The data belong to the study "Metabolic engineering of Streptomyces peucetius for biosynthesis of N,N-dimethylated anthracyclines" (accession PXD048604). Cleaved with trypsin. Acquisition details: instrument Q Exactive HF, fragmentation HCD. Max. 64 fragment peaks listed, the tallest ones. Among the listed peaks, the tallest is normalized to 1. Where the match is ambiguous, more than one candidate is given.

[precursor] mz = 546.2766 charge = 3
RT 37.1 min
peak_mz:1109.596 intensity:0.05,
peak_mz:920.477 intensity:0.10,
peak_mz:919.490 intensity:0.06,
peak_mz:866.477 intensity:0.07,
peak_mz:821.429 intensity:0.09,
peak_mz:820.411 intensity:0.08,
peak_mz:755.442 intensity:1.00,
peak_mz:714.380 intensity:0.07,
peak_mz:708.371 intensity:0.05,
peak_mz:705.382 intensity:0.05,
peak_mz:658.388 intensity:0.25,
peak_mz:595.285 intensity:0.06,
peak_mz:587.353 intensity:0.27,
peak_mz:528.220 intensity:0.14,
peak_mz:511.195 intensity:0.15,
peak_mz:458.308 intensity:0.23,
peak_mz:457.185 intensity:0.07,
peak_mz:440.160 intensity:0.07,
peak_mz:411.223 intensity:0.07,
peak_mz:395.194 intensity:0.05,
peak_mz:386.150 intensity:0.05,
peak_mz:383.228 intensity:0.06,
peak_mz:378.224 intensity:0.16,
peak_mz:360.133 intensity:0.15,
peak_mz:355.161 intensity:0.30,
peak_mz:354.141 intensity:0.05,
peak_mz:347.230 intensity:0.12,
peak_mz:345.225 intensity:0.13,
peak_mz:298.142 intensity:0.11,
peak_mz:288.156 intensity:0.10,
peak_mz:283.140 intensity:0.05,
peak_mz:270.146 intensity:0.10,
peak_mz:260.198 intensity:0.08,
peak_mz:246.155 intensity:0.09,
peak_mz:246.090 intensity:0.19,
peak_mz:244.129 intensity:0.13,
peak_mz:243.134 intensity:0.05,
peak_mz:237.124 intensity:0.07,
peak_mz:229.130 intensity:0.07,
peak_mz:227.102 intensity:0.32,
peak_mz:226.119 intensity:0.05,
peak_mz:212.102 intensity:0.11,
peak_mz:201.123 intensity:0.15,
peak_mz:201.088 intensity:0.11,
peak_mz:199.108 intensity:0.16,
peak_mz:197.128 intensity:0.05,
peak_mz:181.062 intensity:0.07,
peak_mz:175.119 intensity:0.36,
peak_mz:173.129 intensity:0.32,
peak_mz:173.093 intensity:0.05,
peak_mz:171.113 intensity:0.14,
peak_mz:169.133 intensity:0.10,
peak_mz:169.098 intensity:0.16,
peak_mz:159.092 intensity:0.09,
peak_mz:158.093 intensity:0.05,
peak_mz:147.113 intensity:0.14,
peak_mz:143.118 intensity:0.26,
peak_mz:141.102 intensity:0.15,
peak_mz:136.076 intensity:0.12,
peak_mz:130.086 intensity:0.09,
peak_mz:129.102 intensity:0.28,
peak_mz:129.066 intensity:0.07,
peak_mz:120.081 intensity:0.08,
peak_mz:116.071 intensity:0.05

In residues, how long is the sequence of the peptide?
A total of 15 residues.

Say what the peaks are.
y1 +R: 175.119
y2 +A: 246.155
y3 +V: 345.225
y4 +L: 458.308
y5 +E: 587.353
y6 +A: 658.388
y7 +P: 755.442
y7++: 378.224
y10 +PEQ: 1109.596
b2 +MN: 246.090
b3 +N: 360.133
b4 +P: 457.185
b5 +A: 528.220
y1-NH3: 158.093
y2-NH3: 229.130
y8-NH3: 866.477
b4-NH3: 440.160
b5-NH3: 511.195
PA-CO internal: 141.102
VA-CO internal: 143.118
PA internal: 169.098
VA internal: 171.113
AE-CO internal: 173.093
PE-CO internal: 199.108
AE internal: 201.088
NP internal: 212.102
QP internal: 226.119
PE internal: 227.102
EL internal: 243.134
NPA internal: 283.140
APE internal: 298.142
PEQ internal: 355.161
PAPE internal: 395.194
PAEL internal: 411.223

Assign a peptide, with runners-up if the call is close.
MNNPAPEQPAELVAR
Probability correct: 99%
Could also be: n/a

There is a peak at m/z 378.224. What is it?
At m/z 378.224: y7++, corresponding to the last 7 residues (PAELVAR), charge 2+.